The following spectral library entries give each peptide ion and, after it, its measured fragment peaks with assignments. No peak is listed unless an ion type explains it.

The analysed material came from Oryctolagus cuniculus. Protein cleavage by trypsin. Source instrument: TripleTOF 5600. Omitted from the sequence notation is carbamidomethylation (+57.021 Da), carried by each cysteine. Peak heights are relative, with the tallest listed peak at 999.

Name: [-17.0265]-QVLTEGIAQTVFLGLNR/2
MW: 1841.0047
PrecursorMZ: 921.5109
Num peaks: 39
120.081 103 immonium F
173.130 195 internal TV-CO
175.119 83 y_1
183.113 44 a_2
200.105 87 internal AQ
201.123 203 internal TV
228.136 50 internal LN
230.116 43 internal QT
261.158 55 internal FL
270.108 78 internal TEG-H2O
272.135 100 y_2-NH3
288.119 290 internal TEG
289.161 84 y_2
324.196 107 b_3
401.206 154 internal LTEG
402.239 50 y_3
407.228 490 b_4-H2O
425.237 299 b_4
442.239 80 y_4-NH3
459.270 378 y_4
536.274 296 b_5-H2O
554.287 70 b_5
572.348 200 y_5
593.296 161 b_6-H2O
611.307 363 b_6
719.423 459 y_6
795.416 50 b_8
818.484 180 y_7
919.537 444 y_8
1029.575 43 y_9-H2O
1030.583 71 y_9-NH3
1047.596 372 y_9
1100.614 57 y_10-H2O
1101.613 90 y_10-NH3
1118.636 999 y_10
1231.717 121 y_11
1270.708 44 y_12-H2O
1288.738 544 y_12
1417.775 73 y_13
Probability: 99%

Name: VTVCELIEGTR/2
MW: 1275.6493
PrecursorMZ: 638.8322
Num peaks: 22
133.043 54 immonium C(cam)
173.130 114 a_2
175.119 38 y_1
183.113 158 b_2-H2O
201.124 135 b_2
262.088 82 internal CE-CO
282.183 68 b_3-H2O
290.081 269 internal CE
333.185 165 y_3
403.165 120 internal CEL
462.236 264 y_4
489.241 39 y_8^2
557.300 48 y_5-H2O
571.260 38 b_5-H2O
575.319 202 y_5
688.396 463 y_6
800.410 23 y_7-NH3
817.446 440 y_7
960.455 77 y_8-NH3
977.476 999 y_8
1076.535 369 y_9
1177.596 141 y_10
Probability: 99%